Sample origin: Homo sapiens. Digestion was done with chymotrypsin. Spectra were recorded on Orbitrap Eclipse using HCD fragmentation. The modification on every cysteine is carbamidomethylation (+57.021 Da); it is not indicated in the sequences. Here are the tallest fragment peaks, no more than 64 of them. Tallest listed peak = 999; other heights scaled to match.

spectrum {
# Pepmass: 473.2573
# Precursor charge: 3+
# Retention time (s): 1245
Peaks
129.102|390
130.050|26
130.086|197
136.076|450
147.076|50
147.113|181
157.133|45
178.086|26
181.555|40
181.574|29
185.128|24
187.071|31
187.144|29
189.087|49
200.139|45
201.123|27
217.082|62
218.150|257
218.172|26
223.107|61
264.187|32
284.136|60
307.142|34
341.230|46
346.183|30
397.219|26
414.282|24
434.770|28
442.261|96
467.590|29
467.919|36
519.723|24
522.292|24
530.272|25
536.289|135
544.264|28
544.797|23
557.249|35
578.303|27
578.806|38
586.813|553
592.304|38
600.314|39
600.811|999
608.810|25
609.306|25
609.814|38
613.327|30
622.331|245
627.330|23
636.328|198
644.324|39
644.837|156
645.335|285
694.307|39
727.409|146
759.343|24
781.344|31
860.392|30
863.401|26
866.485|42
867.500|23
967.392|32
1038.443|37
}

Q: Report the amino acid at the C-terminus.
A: Lysine, i.e. K.

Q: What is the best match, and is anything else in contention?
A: LARTIGDRMGEAK
Confidence in the match: near certain, 99%

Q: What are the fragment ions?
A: 129.10 (y1-18), 130.09 (y1-17), 147.11 (y1), 157.13 (a2), 185.13 (b2), 187.07 (internal GE), 200.14 (y2-18), 201.12 (y2-17), 218.15 (y2), 341.23 (b3), 346.18 (y6^2), 442.26 (b8^2), 536.29 (b10^2), 600.81 (b11^2), 608.81 (y11-17^2), 627.33 (b12-18^2), 636.33 (b12^2), 644.32 (y12-17^2), 727.41 (b7), 863.40 (y8), 866.49 (b8-17)

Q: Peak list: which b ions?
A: b2, b3, b7, b8, b10, b11 and b12.

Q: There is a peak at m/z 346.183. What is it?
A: What appears at m/z 346.183 is y6^2, namely the last 6 residues (RMGEAK), charge 2+.

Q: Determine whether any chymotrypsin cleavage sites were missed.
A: missed=1; after L1.

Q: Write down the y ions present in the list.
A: y1, y2, y6 and y8.